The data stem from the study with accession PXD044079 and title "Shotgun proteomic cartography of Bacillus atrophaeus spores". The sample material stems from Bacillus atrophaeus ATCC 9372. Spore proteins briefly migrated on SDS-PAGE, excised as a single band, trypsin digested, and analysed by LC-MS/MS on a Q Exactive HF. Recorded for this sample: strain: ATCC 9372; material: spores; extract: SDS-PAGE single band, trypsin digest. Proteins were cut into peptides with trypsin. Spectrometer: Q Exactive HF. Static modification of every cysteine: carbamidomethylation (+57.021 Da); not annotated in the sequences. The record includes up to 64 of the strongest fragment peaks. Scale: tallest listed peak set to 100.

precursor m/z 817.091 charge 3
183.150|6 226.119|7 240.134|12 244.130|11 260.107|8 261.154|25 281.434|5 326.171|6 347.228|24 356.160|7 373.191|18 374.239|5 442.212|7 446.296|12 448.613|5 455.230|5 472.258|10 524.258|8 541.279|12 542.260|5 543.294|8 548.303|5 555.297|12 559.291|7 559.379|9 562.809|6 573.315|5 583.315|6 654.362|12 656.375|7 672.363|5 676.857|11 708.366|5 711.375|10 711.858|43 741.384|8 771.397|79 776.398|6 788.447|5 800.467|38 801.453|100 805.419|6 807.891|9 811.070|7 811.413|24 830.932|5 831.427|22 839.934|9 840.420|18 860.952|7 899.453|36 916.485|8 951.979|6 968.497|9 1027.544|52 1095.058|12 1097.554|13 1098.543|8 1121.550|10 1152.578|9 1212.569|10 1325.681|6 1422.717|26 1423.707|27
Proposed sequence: ASIRDLDQKPLDEKEYSSLNK, 0.99
Modified residues: none | Chemical formula: C105H173N29O38 | Cleavages seen: 14 of 20 | Source protein: Spore membrane component (BATR1942_09340, A0ABM5LYI6) | Protein positions: 114-134 | Order not shown by the fragments: A1-D5, N20-K21
Ion assignments:
y2-NH3 244.130
y2 261.154
int(PLD) 326.171
y3 374.239
b5 543.294
y5 548.303
b10 2+ 562.809
b6 656.375
b12 2+ 676.857
y6 711.375
y12 2+ 711.858
b13 2+ 741.384
b7 771.397
b14 2+ 805.419
p-NH3 3+ 811.413
y14-H2O 2+ 830.932
y14-NH3 2+ 831.427
y14 2+ 839.934
y7 840.420
b15-H2O 2+ 860.952
b8 899.453
y8 968.497
b9 1027.544
b19 2+ 1095.058
y9 1097.554
y10 1212.569
y11 1325.681
y12 1422.717